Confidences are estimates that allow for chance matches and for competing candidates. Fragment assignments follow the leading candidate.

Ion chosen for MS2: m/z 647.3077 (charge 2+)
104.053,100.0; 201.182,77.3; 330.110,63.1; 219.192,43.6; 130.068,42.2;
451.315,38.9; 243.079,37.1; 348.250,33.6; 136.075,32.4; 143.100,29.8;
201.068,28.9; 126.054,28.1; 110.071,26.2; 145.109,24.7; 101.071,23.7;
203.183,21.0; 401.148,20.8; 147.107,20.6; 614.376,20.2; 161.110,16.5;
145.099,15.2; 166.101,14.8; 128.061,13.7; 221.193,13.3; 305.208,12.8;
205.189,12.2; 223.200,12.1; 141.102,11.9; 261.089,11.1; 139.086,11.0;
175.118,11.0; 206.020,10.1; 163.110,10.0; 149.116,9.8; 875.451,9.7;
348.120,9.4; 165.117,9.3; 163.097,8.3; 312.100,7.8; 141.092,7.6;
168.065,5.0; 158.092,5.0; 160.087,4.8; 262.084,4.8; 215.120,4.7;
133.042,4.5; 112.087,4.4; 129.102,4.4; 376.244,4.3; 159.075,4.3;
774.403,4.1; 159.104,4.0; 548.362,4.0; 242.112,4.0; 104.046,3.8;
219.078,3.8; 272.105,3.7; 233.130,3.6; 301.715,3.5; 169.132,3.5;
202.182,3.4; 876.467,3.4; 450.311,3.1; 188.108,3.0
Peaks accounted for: imm(M) (104.053), imm(C(cam)) (133.042), imm(Y) (136.075), b2-H2O (243.079), b2 (261.089), whole tag (305.208), b3-H2O (330.110), b3 (348.120), b4-H2O (401.148), y1 (451.315), y2 (614.376), y3 (774.403), y4 (875.451)
Putative peptide: [Acetyl]-SMSATC[Carbamidomethyl]YK[iTRAQ8plex] (very strong)
Elemental formula: C47[13C]7H88N13[15N]O18S2
Theoretical neutral mass: 1292.6048 Da
Error: -3.0 ppm
Backbone bonds with an ion: 6 of 7
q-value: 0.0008
Species: Drosophila melanogaster

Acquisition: The sample analysed here came from Drosophila melanogaster. Male reproductive systems (testis, accessory gland, ejaculatory duct and bulb) dissected; proteins extracted, digested, iTRAQ-labelled, phosphopeptides enriched with TiO2; LC-MS/MS on Q Exactive HF. Sample details: material: male reproductive system (testis, accessory gland, ejaculatory duct, ejaculatory bulb); extract: TiO2 phosphopeptide enrichment; mixed conditions: Wolbachia wMel-infected and uninfected males, 3 replicates each. Proteins were digested with trypsin. MS/MS on Q Exactive HF, fragmentation by HCD.